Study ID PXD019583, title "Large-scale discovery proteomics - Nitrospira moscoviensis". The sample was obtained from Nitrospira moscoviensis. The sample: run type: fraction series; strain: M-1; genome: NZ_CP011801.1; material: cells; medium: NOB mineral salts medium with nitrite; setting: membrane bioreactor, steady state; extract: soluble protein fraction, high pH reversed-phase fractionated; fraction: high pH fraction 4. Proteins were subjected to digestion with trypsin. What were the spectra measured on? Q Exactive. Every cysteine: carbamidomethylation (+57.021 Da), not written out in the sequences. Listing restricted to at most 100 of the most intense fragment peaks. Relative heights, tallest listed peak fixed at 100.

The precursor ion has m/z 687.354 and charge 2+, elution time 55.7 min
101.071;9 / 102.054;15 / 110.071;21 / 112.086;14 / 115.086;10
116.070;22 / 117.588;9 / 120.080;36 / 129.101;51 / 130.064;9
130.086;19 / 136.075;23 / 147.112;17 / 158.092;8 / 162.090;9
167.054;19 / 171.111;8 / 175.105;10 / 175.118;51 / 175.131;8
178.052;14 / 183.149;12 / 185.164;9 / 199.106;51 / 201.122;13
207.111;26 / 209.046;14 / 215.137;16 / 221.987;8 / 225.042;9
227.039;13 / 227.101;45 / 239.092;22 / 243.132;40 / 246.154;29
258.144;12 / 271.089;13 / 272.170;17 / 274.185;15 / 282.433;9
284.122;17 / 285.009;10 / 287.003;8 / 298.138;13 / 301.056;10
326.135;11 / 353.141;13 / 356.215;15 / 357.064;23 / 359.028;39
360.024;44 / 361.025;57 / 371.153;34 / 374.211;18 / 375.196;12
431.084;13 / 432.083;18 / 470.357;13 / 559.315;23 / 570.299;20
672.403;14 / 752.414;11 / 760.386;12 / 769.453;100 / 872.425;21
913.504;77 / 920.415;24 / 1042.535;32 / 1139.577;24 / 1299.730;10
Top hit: FSPEGSPIALEAR (secure, 99%)
Intensity explained: 34%
Bonds covered: 9 of 12
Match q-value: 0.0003
Source protein: histidine kinase (NITMOv2_1486, A0A0K2GAE7)
Location: 359-371
Taxon: Nitrospira moscoviensis
Precursor neutral mass: 1372.693 Da
Ion assignments:
m/z 102.054: Imm-E
m/z 112.086: Imm-R-NH3
m/z 120.080: Imm-F
m/z 158.092: y1-NH3
m/z 175.118: y1
m/z 207.111: a2
m/z 246.154: y2
m/z 284.122: int(PEG)
m/z 371.153: int(SPEG)
m/z 375.196: y3
m/z 559.315: y5
m/z 570.299: y11++
m/z 672.403: y6
m/z 769.453: y7
m/z 913.504: y9
m/z 1042.535: y10